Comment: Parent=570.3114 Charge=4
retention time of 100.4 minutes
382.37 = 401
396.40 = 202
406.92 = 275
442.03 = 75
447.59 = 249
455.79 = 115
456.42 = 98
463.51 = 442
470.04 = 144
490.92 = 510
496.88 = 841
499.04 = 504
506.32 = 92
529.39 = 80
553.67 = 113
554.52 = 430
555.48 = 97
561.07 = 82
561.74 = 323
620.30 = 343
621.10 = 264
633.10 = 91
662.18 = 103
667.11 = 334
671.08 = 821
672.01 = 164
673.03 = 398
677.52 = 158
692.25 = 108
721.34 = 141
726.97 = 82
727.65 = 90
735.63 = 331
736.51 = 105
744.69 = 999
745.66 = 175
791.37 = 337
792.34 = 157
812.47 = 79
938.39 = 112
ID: VYKDWVFTDQALPADLIKR (very strong)
PTMs: none | Elemental formula: C107H164N26O29 | Calculated mass: 2277.2158 Da | Intensity explained: 58% | Cleavages seen: 10 of 18 | Source protein: Lipoxygenase (KIW84_045830, A0A9D4XK01) | Protein positions: 625-643 | Taxon: Pisum sativum | Neutral mass: 2277.216 Da
Assigned peaks:
| m/z | ion |
|---|---|
| 529.39 | y4 |
| 812.47 | y7 |
| 406.92 | y7++ |
| 463.51 | y8++ |
| 499.04 | y9++ |
| 620.30 | y11++ |
| 671.08 | y12++ |
| 744.69 | y13++ |
| 496.88 | y13+++ |
| 673.03 | y17+++ |
| 506.32 | b4 |
| 692.25 | b5 |
| 791.37 | b6 |
| 396.40 | b6++ |
| 938.39 | b7 |
| 470.04 | b7++ |
| 677.52 | b11++ |
| 792.34 | b6 isotope |

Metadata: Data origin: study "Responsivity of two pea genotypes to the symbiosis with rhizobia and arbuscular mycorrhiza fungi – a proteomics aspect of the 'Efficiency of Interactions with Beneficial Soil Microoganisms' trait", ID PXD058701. Source organism: Lathyrus oleraceus. The study compares root proteome responses of a highly symbiotically responsive pea genotype (k-8274) and a low-responsive genotype (k-3358) grown in non-sterile soil. Plants were left uninoculated, given mineral nitrogen, inoculated with rhizobia, or co-inoculated with rhizobia and arbuscular mycorrhizal fungi, and roots were harvested after four weeks. This deposit holds only a subset of runs (control and rhizobia plus AMF). Sample conditions: strain: k-3358 (low responsive); material: root; treatment: Rhizobium leguminosarum bv. viciae RCAM 1026 + arbuscular mycorrhizal fungi; time: 4 weeks growth; medium: non-sterile soil. The protease here was trypsin. Instrument: LTQ Orbitrap, CID. Fragment m/z values are accurate only to about 0.5.